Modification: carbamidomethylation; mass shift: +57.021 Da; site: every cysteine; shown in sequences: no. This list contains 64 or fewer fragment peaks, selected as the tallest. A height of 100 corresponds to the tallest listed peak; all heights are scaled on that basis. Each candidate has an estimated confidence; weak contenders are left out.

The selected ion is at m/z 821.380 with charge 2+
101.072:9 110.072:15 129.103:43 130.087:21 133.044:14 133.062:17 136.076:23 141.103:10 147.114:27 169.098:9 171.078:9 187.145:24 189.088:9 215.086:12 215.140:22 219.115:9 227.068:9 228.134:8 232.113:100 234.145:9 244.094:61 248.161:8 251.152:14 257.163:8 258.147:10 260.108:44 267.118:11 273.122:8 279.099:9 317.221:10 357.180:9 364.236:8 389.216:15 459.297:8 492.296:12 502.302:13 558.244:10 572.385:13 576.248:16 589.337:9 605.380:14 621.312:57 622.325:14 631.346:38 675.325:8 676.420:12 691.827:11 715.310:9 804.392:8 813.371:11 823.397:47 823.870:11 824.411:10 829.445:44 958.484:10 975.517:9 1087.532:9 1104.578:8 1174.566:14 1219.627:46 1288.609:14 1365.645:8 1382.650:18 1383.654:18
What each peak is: 147.11: y1 +K, 389.22: y3 +NQ, 502.30: y4 +I, 631.35: y5 +E, 975.52: y8 +SKE, 1382.65: y11 +YDE, 691.83: y11++, 260.11: b2 +CV, 129.10: y1-H2O, 130.09: y1-NH3, 257.16: y2-H2O, 258.15: y2-NH3, 958.48: y8-NH3, 1087.53: y9-NH3, 133.04: a1, 232.11: a2, 357.18: EIN internal, 101.07: immonium Q, 136.08: immonium Y, 1383.65: y11 13C
Best candidate: CVYDESKEEINQK
Confidence: near certain
PTMs: only the fixed ones
Formula: C68H108N18O27S
Bond coverage: 6 of 12
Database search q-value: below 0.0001
Organism: Candida albicans
Neutral mass: 1640.745 Da
Residues the ladder does not order: C1-V2, Y3-E5, S6-E8, N11-Q12

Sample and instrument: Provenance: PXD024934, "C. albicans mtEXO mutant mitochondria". Species sampled: Candida albicans. The sample: material: isolated mitochondria; extract: FASP trypsin digest. Enzymatic digestion was performed using trypsin. MS2 spectra: HCD, acquired on LTQ Orbitrap Elite.